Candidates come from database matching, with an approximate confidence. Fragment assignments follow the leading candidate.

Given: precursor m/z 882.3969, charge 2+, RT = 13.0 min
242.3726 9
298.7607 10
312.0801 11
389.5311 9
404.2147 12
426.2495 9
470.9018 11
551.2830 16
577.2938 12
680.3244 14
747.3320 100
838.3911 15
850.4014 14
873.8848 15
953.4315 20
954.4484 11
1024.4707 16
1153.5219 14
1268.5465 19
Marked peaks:
mz,ion
577.2938,y6
953.4315,y9
1024.4707,y10
1153.5219,y11
1268.5465,y12
747.3320,y14^2+
850.4014,precursor-64^2+
873.8848,precursor-17^2+
Assignment: VGNPQDEATQM[Oxidation]GSQTGK [highly likely, 90%]
Formula: C69H114N22O30S; Precursor error: +0.0 ppm; Explained intensity: 63%; Bonds covered: 6 of 16; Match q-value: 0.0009

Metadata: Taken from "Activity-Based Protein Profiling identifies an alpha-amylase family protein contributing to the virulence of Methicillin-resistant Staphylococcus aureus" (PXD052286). The sample was sourced from Staphylococcus aureus. Recorded for this sample: strain: USA300 JE2; material: cells; medium: tryptic soy agar with 100 mM MgCl2; time: 24 h growth; extract: streptavidin enrichment of probe-labelled proteins. Protein cleavage by trypsin. Run on LTQ Orbitrap, fragmented with CID.